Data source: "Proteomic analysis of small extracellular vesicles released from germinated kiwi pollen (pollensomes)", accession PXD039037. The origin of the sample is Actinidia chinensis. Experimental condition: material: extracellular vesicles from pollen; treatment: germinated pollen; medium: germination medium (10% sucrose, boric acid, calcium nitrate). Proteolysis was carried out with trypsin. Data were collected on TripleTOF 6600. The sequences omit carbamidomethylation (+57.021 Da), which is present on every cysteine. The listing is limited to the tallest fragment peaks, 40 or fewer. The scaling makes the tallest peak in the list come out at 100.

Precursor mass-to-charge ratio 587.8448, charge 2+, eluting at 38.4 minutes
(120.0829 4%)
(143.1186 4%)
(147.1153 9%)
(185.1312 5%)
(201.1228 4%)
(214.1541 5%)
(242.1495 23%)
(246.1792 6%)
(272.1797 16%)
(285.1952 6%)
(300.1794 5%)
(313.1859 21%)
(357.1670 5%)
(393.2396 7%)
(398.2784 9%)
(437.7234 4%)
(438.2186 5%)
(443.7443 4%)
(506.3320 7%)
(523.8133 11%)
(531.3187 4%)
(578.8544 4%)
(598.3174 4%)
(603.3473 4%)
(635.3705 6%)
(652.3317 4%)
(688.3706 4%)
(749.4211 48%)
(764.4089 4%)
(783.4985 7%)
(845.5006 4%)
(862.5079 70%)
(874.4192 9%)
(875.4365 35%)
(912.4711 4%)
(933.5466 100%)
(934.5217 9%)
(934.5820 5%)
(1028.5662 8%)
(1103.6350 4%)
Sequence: AGIALNELFVK - 99%
Chemical formula: C55H91N13O15; Calculated mass: 1173.6758 Da; Share of listed intensity explained: 67%; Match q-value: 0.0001; Protein: Glyceraldehyde-3-phosphate dehydrogenase (CEY00_Acc22057, A0A2R6PSE5); Residues: 301-311; Organism: Actinidia chinensis; Residues the ladder does not order: L8-F9
Fragment assignments: y8 (933.5466), y7 (862.5079), y6 (749.4211), b3 (242.1495), b4 (313.1859), y9(2+) (523.8133), y1 (147.1153), b10 (1028.5662), y4 (506.3320), y5 (635.3705), y2 (246.1792), a3 (214.1541), y10 (1103.6350), imm. F (120.0829), b7-NH3 (652.3317), b9-NH3 (912.4711)